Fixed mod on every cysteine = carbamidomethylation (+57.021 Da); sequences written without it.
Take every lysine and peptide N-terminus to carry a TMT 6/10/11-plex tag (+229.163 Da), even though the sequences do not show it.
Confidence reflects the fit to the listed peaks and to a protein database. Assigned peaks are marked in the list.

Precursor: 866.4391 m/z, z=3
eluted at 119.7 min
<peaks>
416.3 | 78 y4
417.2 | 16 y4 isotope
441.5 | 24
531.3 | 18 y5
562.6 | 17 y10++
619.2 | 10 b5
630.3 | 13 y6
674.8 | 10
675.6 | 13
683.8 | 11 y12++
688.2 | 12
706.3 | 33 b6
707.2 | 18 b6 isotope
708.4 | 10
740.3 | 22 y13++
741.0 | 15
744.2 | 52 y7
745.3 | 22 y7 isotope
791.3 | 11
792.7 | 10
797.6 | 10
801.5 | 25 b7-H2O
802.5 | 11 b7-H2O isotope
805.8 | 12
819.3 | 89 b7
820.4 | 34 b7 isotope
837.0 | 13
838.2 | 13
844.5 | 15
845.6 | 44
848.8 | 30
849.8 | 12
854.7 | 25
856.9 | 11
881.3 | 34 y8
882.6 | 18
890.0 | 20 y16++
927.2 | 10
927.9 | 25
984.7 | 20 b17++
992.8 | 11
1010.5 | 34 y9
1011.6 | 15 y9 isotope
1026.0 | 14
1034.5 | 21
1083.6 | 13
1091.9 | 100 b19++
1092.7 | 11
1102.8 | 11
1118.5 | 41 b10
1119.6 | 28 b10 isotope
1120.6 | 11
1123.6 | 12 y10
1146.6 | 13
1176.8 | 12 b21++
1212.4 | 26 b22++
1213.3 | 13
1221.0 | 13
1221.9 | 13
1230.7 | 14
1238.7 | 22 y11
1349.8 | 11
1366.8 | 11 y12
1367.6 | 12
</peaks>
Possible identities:
1) SSGASSLPSDIQDLEHNVDGLAR, confident, 99%
Modified residues: only the fixed ones | Error: +0.9 ppm | Intensity explained: 62% | Organism: Paratrimastix pyriformis | Neutral mass: 2596.295 Da

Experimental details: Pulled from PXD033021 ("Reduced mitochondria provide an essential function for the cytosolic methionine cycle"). Derived from Paratrimastix pyriformis. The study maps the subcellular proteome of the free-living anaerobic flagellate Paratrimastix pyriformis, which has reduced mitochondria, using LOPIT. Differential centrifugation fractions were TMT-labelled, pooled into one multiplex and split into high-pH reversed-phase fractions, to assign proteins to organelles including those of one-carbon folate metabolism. Digest: trypsin. Instrument used: Orbitrap Fusion. Fragmentation used: CID. The fragment scans are low resolution (about ±0.5 m/z).